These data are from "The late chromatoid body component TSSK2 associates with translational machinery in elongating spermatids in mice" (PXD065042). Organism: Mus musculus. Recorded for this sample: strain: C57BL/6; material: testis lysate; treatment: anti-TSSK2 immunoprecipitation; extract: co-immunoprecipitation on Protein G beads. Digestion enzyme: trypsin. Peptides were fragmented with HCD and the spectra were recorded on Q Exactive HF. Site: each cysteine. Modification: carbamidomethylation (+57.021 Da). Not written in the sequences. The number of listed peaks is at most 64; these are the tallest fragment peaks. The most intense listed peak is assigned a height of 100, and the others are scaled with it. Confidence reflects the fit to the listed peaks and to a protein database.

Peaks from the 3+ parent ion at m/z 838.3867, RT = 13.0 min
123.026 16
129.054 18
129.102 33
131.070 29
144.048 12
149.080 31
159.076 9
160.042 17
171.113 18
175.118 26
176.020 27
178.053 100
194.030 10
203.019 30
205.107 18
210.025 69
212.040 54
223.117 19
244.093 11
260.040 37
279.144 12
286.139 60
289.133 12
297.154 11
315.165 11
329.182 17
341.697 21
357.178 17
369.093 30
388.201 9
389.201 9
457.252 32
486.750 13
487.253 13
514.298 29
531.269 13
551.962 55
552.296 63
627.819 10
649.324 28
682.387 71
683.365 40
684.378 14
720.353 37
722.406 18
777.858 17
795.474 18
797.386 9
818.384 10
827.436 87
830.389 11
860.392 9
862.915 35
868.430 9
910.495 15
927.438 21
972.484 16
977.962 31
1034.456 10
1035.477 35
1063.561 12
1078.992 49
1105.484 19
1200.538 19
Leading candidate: LGDASDTEAVDGERGTAANPEPANR [firm, 99%]
Modified residues: none
Calculated mass: 2512.1426 Da
Error: -1.7 ppm
Bond coverage: 14 of 24
Protein's organism: Mus musculus
Residues the ladder does not order: A9-V10, G12-A17, N19-E21, P22-N24
Fragment matches: b2 171.11; y1 175.12; GDA internal 244.09; b3 286.14; a4 329.18; b4 357.18; y4 457.25; y14++ 720.35; y15++ 777.86; y7 797.39; y16-H2O++ 818.38; y17++ 862.92; y8 868.43; y18++ 927.44; y19++ 977.96; y20++ 1035.48; y21++ 1078.99; y24++ 1200.54